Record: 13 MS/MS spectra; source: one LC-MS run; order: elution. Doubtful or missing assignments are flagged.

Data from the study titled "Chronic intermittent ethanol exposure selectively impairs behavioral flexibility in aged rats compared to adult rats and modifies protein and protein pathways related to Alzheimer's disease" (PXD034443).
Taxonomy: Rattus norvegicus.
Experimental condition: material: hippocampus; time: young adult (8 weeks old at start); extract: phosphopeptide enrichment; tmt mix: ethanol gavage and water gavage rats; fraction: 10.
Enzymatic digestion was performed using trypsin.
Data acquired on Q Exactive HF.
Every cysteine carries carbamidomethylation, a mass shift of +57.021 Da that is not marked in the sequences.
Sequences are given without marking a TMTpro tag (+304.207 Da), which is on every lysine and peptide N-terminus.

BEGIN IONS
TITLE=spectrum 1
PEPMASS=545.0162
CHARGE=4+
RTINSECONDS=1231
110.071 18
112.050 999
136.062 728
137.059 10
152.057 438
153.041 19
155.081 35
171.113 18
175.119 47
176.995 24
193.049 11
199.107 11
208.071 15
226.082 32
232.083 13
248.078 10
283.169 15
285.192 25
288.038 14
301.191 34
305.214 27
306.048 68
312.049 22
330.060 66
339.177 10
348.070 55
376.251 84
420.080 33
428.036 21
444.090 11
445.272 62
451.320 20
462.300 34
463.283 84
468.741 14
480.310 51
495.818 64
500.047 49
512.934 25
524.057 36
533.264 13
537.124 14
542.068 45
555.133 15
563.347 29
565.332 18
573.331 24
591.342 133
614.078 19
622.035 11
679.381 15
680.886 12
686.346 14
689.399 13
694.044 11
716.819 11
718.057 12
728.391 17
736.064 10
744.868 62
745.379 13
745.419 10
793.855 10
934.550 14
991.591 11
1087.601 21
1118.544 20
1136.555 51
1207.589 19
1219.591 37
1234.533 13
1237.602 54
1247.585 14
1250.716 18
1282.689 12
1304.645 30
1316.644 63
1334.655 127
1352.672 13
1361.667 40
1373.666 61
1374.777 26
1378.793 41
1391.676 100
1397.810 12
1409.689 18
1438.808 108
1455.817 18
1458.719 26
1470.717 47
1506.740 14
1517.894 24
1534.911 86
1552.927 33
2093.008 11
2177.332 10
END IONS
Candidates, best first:
* ASQPGPTAESQSS(ph)PHRR (prob. 0.65)
* ASQPGPTAESQS(ph)SPHRR (prob. 0.15)
* ASQPGPTAES(ph)QSSPHRR (prob. 0.15)
The site of the modification is ambiguous.
Identified fragments for the leading candidate:
110.071,immonium H
175.119,y1
283.169,y4^2+
305.214,tag ion
376.251,b1
445.272,b2-H2O
463.283,b2
468.741,y8-H3PO4^2+
533.264,y9-H3PO4^2+
563.347,a3
565.332,y4
573.331,b3-H2O
591.342,b3
716.819,y12^2+
728.391,b5-NH3
744.868,y14-H3PO4^2+
745.419,b5
793.855,y14^2+
1136.555,y10-H3PO4
1234.533,y10
1237.602,y11-H3PO4
1334.655,y12-H3PO4
1391.676,y13-H3PO4

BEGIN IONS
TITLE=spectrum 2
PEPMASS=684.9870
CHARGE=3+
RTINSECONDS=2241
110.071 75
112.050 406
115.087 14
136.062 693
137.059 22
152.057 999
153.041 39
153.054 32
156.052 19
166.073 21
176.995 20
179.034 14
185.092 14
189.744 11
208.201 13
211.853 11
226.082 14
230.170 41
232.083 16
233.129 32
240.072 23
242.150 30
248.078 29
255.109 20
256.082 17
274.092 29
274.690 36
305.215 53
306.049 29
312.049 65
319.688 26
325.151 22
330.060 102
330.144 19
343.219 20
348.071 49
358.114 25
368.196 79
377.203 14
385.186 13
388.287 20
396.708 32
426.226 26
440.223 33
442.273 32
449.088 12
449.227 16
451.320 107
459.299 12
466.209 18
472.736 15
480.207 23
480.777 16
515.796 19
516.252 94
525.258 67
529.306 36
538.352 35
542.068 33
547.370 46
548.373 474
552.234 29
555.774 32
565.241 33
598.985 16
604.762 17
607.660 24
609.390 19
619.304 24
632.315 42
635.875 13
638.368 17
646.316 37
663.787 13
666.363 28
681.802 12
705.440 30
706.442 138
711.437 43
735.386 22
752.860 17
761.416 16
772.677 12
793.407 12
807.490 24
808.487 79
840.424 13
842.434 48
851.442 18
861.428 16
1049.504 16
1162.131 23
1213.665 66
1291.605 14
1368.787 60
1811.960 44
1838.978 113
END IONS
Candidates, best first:
* HSHS(ph)GSTS(ph)PYPK (prob. 0.60)
* HSHS(ph)GS(ph)TSPYPK (prob. 0.20)
* HSHS(ph)GST(ph)SPYPK (prob. 0.10)
The site of the modification is ambiguous.
Identified fragments for the leading candidate:
110.071,immonium H
274.690,y2^2+
305.215,tag ion
368.196,b4-H3PO4^2+
396.708,b5-H3PO4^2+
440.223,b6-H3PO4^2+
442.273,b1
451.320,y1
480.207,b6-H2O^2+
529.306,b2
548.373,y2
638.368,a3
666.363,b3
711.437,y3
735.386,b4-H3PO4
808.487,y4

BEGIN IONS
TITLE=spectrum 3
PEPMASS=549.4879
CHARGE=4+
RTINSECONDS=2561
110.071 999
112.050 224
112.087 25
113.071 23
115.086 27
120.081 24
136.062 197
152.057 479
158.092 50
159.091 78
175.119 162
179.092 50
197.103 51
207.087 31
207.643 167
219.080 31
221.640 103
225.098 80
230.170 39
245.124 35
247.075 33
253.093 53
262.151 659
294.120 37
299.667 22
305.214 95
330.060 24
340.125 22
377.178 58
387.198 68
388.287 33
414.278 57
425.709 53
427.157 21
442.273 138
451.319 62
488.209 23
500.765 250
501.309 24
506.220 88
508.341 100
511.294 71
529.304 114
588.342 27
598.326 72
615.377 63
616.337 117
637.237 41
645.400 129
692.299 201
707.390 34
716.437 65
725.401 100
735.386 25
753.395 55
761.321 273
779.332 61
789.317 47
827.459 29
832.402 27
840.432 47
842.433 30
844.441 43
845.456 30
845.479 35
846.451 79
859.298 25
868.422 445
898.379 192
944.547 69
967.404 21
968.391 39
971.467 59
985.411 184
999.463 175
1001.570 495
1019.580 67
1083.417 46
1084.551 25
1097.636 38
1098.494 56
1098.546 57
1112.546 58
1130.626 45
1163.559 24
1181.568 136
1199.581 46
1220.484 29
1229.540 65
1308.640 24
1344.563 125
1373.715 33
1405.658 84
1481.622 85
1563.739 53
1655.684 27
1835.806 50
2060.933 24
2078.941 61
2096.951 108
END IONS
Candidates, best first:
* HSSHDMLSHS(ph)WEDSR (prob. 0.99)
Modifications: phosphorylation on S10; Monoisotopic mass: 2193.9224 Da; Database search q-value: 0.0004
Identified fragments:
110.071,immonium H
112.087,immonium R-NH3
158.092,y1-NH3
159.091,immonium W
175.119,y1
197.103,SH-CO internal
207.087,SH-H2O internal
219.080,DM-CO internal
221.640,b1^2+
225.098,SH internal
245.124,y2-NH3
247.075,DM internal
253.093,HD internal
262.151,y2
299.667,b3-H2O^2+
305.214,tag ion
340.125,SHD internal
377.178,y3
414.278,a1
425.709,b5-H2O^2+
427.157,SSHD internal
442.273,b1
488.209,y4-H2O
501.309,a2
506.220,y4
511.294,b2-H2O
529.304,b2
588.342,a3
598.326,b3-H2O
616.337,b3
692.299,y5
725.401,a4
735.386,b4-H2O
753.395,b4
761.321,y6-H3PO4
840.432,a5
859.298,y6
868.422,b5
898.379,y7-H3PO4
967.404,b13^2+
971.467,a6
985.411,y8-H3PO4
999.463,b6
1084.551,a7
1098.494,y9-H3PO4
1112.546,b7
1181.568,b8-H2O
1199.581,b8
1229.540,y10-H3PO4
1344.563,y11-H3PO4
1405.658,b10-H3PO4
1481.622,y12-H3PO4
1655.684,y14-H3PO4
1835.806,b13-H3PO4

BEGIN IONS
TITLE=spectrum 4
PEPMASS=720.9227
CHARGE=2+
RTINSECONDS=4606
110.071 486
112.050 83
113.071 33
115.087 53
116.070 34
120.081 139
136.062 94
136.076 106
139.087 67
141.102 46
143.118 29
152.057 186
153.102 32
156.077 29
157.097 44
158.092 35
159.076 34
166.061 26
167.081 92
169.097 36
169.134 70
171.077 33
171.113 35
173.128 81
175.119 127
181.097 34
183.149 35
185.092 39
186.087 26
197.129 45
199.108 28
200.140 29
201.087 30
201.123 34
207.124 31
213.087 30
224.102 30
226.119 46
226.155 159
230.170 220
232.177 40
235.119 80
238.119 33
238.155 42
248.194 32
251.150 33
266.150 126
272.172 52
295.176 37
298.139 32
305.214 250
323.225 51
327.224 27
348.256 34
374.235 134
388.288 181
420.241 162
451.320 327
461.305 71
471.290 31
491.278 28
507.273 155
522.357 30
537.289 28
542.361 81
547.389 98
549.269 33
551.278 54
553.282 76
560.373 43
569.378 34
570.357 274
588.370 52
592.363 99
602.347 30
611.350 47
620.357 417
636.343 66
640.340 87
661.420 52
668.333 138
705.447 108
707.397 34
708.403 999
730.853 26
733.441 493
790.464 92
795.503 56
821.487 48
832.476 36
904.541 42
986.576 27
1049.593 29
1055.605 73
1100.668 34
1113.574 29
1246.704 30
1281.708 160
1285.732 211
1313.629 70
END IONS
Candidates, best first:
* DSLIPCK (prob. 0.99)
Modifications: only the fixed ones; Monoisotopic mass: 1439.8303 Da; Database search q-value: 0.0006
Identified fragments:
305.214,tag ion
420.241,b1
451.320,y1
507.273,b2
592.363,a3
602.347,b3-H2O
611.350,y2
620.357,b3
705.447,a4
708.403,y3
733.441,b4
821.487,y4

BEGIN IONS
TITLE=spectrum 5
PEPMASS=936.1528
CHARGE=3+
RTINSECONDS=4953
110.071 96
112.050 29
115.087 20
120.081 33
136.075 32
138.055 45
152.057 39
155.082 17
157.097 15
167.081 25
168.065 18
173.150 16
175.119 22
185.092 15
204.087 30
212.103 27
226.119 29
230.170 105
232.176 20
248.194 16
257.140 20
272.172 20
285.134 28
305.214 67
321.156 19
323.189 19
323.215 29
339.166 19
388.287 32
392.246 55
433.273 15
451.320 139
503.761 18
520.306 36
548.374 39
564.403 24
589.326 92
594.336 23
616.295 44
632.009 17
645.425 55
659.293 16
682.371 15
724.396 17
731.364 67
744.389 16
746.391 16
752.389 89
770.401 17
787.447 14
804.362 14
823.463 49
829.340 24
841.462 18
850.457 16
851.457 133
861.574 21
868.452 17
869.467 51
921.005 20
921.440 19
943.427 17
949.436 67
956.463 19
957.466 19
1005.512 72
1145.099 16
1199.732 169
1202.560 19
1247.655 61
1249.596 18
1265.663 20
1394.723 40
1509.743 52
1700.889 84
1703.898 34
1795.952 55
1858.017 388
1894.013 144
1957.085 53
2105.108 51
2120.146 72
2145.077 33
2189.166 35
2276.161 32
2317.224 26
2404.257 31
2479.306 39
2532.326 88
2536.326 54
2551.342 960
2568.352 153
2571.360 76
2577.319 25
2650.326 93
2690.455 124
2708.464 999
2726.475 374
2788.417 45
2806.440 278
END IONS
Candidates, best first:
* SQS(ph)YVPTSGCRPPSGPSLIK (prob. 0.85)
Modifications: phosphorylation on S3; Monoisotopic mass: 2805.4382 Da; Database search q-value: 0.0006
Identified fragments:
136.075,immonium Y
305.214,tag ion
339.166,PPSG internal
392.246,b1
451.320,y1
520.306,b2
564.403,y2
589.326,b3-H3PO4
659.293,PTSGCR internal
752.389,b4-H3PO4
804.362,b11^2+
851.457,b5-H3PO4
861.574,y5
921.005,y15-NH3^2+
921.440,a5
949.436,b5
1199.732,y9
1509.743,b11-H3PO4
1858.017,y15
1957.085,y16
2120.146,y17
2145.077,b18-H3PO4
2189.166,y18-H3PO4
2317.224,y19-H3PO4
2806.440,parent

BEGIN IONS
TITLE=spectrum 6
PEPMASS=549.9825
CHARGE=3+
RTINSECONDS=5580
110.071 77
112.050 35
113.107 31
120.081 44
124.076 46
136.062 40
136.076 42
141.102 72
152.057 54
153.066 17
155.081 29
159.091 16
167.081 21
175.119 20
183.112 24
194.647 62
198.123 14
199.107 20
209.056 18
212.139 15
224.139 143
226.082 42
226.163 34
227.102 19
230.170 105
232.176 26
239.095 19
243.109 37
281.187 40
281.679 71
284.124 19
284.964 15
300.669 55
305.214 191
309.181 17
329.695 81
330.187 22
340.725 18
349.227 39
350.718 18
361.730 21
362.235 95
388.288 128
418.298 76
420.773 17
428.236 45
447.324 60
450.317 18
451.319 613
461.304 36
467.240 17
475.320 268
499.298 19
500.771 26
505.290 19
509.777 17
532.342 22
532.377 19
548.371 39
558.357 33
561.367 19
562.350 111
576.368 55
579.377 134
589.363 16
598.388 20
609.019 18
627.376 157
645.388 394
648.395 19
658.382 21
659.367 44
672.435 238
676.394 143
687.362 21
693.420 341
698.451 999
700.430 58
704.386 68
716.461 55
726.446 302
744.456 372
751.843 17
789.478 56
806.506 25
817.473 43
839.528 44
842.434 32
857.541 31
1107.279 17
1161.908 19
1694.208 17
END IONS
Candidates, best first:
* GLTS(ph)VINQK (prob. 0.98)
Modifications: phosphorylation on S4; Monoisotopic mass: 1646.9254 Da; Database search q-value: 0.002
Identified fragments:
226.163,y1^2+
243.109,NQ internal
281.679,y2-NH3^2+
305.214,tag ion
362.235,b1
447.324,a2
451.319,y1
475.320,b2
548.371,a3
558.357,b3-H2O
561.367,y2-H2O
562.350,y2-NH3
576.368,b3
579.377,y2
645.388,b4-H3PO4
676.394,y3-NH3
693.420,y3
744.456,b5-H3PO4
789.478,y4-NH3
806.506,y4
842.434,b5
857.541,b6-H3PO4

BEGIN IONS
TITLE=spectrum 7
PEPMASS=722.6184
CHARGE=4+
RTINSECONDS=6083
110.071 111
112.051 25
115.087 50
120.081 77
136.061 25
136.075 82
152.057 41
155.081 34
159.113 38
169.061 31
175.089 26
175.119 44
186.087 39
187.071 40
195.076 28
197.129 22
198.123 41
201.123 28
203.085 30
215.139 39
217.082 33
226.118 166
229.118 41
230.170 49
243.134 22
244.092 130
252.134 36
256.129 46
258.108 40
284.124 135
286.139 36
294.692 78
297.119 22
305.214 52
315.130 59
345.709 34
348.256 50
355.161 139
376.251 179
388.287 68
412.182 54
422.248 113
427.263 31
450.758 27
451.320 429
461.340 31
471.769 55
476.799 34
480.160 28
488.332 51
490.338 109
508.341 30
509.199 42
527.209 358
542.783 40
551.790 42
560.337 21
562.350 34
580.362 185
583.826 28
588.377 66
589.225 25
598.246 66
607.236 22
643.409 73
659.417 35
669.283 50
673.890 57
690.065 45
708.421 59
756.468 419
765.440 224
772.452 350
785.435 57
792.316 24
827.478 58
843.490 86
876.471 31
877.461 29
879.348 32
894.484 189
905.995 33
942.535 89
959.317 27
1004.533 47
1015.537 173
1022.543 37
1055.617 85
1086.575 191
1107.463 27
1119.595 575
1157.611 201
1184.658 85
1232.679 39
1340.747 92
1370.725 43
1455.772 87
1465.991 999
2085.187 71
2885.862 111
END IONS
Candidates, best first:
* AIPGEAGDAAMLS(ph)SLPQEGQEK (prob. 0.55)
* AIPGEAGDAAMLSS(ph)LPQEGQEK (prob. 0.45)
The site of the modification is ambiguous.
Identified fragments for the leading candidate:
244.092,AGD internal
258.108,GEA internal
284.124,PGE internal
297.119,QEG-H2O internal
305.214,tag ion
315.130,QEG internal
345.709,y3-H2O^2+
348.256,a1
355.161,PQE internal
376.251,b1
412.182,PQEG internal
451.320,y1
461.340,a2
527.209,PGEAGD internal
551.790,y7-NH3^2+
562.350,y2-H2O
580.362,y2
643.409,b4
669.283,PQEGQE internal
708.421,y3
765.440,y4
772.452,b5
843.490,b6
876.471,y5-H2O
877.461,y5-NH3
894.484,y5
1004.533,y6-H2O
1015.537,b8
1022.543,y6
1086.575,b9
1119.595,y7
1157.611,b10
1232.679,y8

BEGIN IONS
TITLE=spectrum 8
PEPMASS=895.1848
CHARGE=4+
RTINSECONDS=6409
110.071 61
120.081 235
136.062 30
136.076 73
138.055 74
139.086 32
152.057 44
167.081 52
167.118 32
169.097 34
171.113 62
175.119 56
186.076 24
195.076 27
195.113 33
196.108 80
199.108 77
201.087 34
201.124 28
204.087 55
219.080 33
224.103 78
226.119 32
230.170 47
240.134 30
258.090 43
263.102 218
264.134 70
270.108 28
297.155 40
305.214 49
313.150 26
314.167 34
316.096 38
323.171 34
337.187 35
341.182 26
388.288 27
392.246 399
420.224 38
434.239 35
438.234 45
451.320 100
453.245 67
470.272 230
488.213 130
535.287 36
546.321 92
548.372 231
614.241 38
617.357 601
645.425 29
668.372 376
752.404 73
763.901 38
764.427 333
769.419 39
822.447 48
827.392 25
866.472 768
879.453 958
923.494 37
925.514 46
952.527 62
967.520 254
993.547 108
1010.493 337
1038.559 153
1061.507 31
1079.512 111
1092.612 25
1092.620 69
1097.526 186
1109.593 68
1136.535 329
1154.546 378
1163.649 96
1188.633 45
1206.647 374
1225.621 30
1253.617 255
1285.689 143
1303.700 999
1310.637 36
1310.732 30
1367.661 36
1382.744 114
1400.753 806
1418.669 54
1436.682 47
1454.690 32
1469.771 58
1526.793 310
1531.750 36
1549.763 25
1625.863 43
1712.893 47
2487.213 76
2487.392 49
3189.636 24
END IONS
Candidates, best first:
* SPGAFDMSGVGGSLAESVGS(ph)PPPAATPTPTPPTR (prob. 0.99)
Modifications: phosphorylation on S20; Monoisotopic mass: 3576.7132 Da
Identified fragments:
120.081,immonium F
167.118,PP-CO internal
169.097,PA internal
171.113,TP-CO internal
175.119,y1
195.113,PP internal
199.108,TP internal
201.087,AE internal
201.124,SL internal
219.080,MS internal
226.119,PGA internal
240.134,PAA internal
263.102,FD internal
305.214,tag ion
337.187,PPAA internal
341.182,PAAT internal
392.246,b1
434.239,PPPAA internal
438.234,PPAAT internal
453.245,y4-NH3
470.272,y4
488.213,PGAFD internal
535.287,PPPAAT internal
546.321,b3
617.357,b4
668.372,y6
763.901,y16-H3PO4^2+
764.427,b5
769.419,y7
866.472,y8
879.453,b6
967.520,y9
1010.493,b7
1038.559,y10
1079.512,b8-H2O
1097.526,b8
1109.593,y11
1136.535,b9-H2O
1154.546,b9
1188.633,y12-H2O
1206.647,y12
1225.621,a10
1253.617,b10
1285.689,y13-H2O
1303.700,y13
1310.637,b11
1367.661,b12
1382.744,y14-H2O
1400.753,y14
1436.682,b13-H2O
1454.690,b13
1469.771,y15-H3PO4
1526.793,y16-H3PO4
1549.763,b14-H2O
1625.863,y17-H3PO4
1712.893,y18-H3PO4

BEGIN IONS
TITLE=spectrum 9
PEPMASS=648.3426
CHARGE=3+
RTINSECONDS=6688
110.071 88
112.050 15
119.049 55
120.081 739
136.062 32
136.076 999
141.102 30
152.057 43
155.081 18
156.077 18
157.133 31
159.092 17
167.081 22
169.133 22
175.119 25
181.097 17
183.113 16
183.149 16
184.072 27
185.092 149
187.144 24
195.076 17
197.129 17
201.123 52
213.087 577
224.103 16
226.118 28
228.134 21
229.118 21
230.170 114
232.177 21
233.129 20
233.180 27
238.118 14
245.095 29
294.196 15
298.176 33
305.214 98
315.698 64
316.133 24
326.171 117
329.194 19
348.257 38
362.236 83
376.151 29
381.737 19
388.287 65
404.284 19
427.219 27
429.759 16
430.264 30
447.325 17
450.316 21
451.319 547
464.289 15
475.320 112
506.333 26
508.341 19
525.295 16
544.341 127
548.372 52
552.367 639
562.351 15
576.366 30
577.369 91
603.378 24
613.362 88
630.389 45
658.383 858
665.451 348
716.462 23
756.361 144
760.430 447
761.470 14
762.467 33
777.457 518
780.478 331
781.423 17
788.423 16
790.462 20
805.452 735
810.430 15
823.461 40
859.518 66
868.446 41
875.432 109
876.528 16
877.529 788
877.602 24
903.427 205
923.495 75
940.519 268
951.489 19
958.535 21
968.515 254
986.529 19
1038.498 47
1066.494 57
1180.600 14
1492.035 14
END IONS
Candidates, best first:
* GLS(ph)NFYPDLTK (prob. 0.99)
Modifications: phosphorylation on S3; Monoisotopic mass: 1942.0098 Da; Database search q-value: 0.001
Identified fragments:
120.081,immonium F
136.076,immonium Y
185.092,PD-CO internal
201.123,DL-CO internal
213.087,PD internal
229.118,DL internal
305.214,tag ion
326.171,PDL internal
362.236,b1
376.151,YPD internal
381.737,y4-H2O^2+
427.219,PDLT internal
430.264,y5-H2O^2+
447.325,a2
451.319,y1
475.320,b2
544.341,b3-H3PO4
552.367,y2
658.383,b4-H3PO4
665.451,y3
756.361,b4
762.467,y4-H2O
780.478,y4
805.452,b5-H3PO4
859.518,y5-H2O
875.432,a5
877.529,y5
903.427,b5
968.515,b6-H3PO4
1038.498,a6
1066.494,b6
1180.600,b8-H3PO4

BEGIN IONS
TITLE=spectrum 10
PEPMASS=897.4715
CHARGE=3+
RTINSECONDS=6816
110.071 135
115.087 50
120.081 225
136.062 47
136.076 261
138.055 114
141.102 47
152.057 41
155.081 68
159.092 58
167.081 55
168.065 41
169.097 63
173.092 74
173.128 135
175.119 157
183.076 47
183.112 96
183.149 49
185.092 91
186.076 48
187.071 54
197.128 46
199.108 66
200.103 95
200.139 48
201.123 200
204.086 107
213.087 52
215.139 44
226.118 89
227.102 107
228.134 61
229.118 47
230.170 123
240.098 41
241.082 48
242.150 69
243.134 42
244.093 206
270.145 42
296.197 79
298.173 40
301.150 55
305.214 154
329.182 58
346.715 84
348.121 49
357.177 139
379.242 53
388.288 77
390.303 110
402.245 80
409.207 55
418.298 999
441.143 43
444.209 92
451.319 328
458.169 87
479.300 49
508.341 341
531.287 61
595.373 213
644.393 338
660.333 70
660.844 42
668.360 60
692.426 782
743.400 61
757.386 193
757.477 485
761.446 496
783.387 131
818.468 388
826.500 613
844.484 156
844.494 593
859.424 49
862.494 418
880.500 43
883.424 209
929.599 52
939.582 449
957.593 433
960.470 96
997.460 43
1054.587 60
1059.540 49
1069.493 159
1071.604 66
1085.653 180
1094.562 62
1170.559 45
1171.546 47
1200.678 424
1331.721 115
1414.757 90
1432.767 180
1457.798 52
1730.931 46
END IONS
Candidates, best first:
* IPEISIQDMTAQVTS(ph)PSGK (prob. 0.99)
Modifications: phosphorylation on S15; Monoisotopic mass: 2689.3895 Da; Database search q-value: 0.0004
Identified fragments:
155.081,TA-H2O internal
167.081,PS-H2O internal
173.092,TA internal
173.128,IS-CO internal
183.112,IS-H2O internal
185.092,PS internal
199.108,PE-CO internal
200.103,AQ internal
200.139,QV-CO internal
201.123,IS internal
215.139,EI-CO internal
227.102,PE internal
228.134,QV internal
242.150,IQ internal
243.134,EI internal
244.093,QD internal
301.150,TAQ internal
305.214,tag ion
329.182,SIQ internal
346.715,y4^2+
348.121,DMT internal
357.177,IQD internal
390.303,a1
418.298,b1
444.209,SIQD internal
451.319,y1
508.341,y2
595.373,y3
644.393,b3
668.360,PEISIQ internal
692.426,y4
757.477,b4
761.446,y5-H3PO4
826.500,b5-H2O
859.424,y5
862.494,y6-H3PO4
929.599,a6
939.582,b6-H2O
957.593,b6
960.470,y6
1059.540,y7
1085.653,b7
1200.678,b8
1331.721,b9
1414.757,b10-H2O
1432.767,b10
1730.931,b13

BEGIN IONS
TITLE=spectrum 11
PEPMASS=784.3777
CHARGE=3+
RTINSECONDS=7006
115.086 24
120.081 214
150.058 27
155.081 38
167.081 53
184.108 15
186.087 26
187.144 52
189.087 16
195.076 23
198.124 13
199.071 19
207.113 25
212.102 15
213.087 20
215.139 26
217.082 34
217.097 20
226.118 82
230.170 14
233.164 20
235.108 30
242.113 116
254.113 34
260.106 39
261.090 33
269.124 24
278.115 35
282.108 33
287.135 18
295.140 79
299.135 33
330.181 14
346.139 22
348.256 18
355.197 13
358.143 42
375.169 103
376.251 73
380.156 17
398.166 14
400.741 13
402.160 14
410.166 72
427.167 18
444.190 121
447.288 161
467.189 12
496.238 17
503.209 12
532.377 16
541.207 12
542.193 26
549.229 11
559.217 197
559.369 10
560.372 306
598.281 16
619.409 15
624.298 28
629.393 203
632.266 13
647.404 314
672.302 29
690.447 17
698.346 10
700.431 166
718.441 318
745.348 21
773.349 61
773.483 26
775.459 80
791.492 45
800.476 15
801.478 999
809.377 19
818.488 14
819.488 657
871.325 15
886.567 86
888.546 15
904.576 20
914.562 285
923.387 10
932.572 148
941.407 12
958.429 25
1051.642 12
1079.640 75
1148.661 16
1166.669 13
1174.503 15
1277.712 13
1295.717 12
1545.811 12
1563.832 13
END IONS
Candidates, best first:
* AALSATIFSEGQTLDS(ph)PQM (prob. 0.98)
Modifications: phosphorylation on S16; Monoisotopic mass: 2350.1088 Da
Identified fragments:
120.081,immonium F
150.058,y1
186.087,GQ internal
187.144,TI-CO internal
189.087,SE-CO internal
198.124,PQ-CO internal
199.071,SE-H2O internal
207.113,FS-CO internal
215.139,TI internal
217.082,SE internal
217.097,FS-H2O internal
226.118,PQ internal
235.108,FS internal
260.106,y2-H2O
261.090,y2-NH3
269.124,GQT-H2O internal
278.115,y2
287.135,GQT internal
348.256,a1
358.143,y3-NH3
375.169,y3
376.251,b1
402.160,SEGQ internal
444.190,y4-H3PO4
447.288,b2
532.377,a3
559.217,y5-H3PO4
560.372,b3
619.409,a4
629.393,b4-H2O
647.404,b4
672.302,y6-H3PO4
690.447,a5
700.431,b5-H2O
718.441,b5
773.349,y7-H3PO4
791.492,a6
801.478,b6-H2O
819.488,b6
871.325,y7
904.576,a7
914.562,b7-H2O
932.572,b7
958.429,y9-H3PO4
1051.642,a8
1079.640,b8
1148.661,b9-H2O
1166.669,b9
1174.503,y11-H3PO4
1277.712,b10-H2O
1295.717,b10
1563.832,b13-H2O

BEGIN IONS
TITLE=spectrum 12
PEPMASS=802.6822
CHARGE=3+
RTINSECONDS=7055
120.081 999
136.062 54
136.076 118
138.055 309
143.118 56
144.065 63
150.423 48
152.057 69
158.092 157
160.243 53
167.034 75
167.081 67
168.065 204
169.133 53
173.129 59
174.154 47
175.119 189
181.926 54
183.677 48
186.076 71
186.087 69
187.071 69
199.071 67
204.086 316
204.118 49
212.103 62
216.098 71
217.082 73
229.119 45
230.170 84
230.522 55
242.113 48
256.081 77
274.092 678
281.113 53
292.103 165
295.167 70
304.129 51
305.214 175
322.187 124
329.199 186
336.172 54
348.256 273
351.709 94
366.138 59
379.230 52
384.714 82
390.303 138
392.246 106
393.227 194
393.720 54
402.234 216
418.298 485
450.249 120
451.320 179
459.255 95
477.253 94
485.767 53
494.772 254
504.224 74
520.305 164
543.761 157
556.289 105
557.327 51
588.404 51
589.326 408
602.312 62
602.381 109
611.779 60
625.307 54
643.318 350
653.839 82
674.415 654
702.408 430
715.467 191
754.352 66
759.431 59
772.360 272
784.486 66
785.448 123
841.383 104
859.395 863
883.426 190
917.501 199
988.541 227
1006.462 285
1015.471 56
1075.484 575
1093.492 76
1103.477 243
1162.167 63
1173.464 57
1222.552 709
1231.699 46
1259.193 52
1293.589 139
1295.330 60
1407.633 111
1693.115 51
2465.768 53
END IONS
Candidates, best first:
* SQS(ph)LTNAFS(ph)FSESSFFR (prob. 0.99)
Modifications: phosphorylation on S3 and phosphorylation on S9; Monoisotopic mass: 2405.0303 Da; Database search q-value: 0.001
Identified fragments:
120.081,immonium F
158.092,y1-NH3
175.119,y1
186.087,NA internal
199.071,SE-H2O internal
216.098,TN internal
217.082,SE internal
305.214,tag ion
322.187,y2
392.246,b1
520.305,b2
556.289,y4
589.326,b3-H3PO4
611.779,y10-H3PO4^2+
625.307,y5-H2O
643.318,y5
702.408,b4-H3PO4
754.352,y6-H2O
772.360,y6
841.383,y7-H2O
859.395,y7
883.426,b5-H2O
917.501,b6-H3PO4
988.541,b7-H3PO4
1006.462,y8
1015.471,b6
1075.484,y9-H3PO4
1173.464,y9
1222.552,y10-H3PO4
1293.589,y11-H3PO4
1407.633,y12-H3PO4

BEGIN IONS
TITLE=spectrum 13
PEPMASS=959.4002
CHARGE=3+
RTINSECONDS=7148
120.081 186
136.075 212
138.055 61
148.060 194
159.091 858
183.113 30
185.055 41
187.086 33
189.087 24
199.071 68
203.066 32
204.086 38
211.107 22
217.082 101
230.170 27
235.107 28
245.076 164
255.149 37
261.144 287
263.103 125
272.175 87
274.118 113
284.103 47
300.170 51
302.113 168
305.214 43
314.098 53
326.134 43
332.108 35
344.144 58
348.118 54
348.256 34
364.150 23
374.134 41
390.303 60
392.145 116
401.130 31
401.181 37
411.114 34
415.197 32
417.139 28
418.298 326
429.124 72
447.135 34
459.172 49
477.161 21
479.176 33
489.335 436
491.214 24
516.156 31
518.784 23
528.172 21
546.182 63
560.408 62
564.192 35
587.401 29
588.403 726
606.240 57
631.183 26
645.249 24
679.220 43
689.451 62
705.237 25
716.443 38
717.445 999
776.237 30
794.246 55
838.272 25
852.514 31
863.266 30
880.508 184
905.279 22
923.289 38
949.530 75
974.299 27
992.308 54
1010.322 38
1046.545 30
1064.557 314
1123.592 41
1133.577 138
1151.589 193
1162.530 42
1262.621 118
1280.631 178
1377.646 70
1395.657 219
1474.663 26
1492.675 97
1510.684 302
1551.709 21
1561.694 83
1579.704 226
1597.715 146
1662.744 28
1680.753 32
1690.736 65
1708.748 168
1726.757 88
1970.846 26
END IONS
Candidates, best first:
* IAVEYS(ph)DSEDDSEFDEVDWLE (prob. 0.95)
Modifications: phosphorylation on S6; Monoisotopic mass: 2875.1809 Da; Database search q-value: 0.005
Identified fragments:
120.081,immonium F
136.075,immonium Y
148.060,y1
159.091,immonium W
185.055,DS-H2O internal
189.087,SE-CO internal
199.071,SE-H2O internal
203.066,DS internal
217.082,SE internal
235.107,FD-CO internal
245.076,ED internal
261.144,y2
263.103,FD internal
272.175,WL-CO internal
274.118,DW-CO internal
300.170,WL internal
302.113,DW internal
305.214,tag ion
314.098,DSE-H2O internal
326.134,DEV-H2O internal
332.108,DSE internal
344.144,DEV internal
364.150,SEF internal
374.134,EFD-H2O internal
390.303,a1
392.145,EFD internal
401.181,VDW internal
415.197,DWL internal
418.298,b1
447.135,DSED internal
459.172,DEVD internal
479.176,DSEF internal
489.335,b2
491.214,FDEV internal
560.408,a3
588.403,b3
689.451,a4
717.445,b4
852.514,a5
880.508,b5
949.530,b6-H3PO4
1064.557,b7-H3PO4
1151.589,b8-H3PO4
1162.530,b7
1280.631,b9-H3PO4
1395.657,b10-H3PO4
1510.684,b11-H3PO4
1597.715,b12-H3PO4
1726.757,b13-H3PO4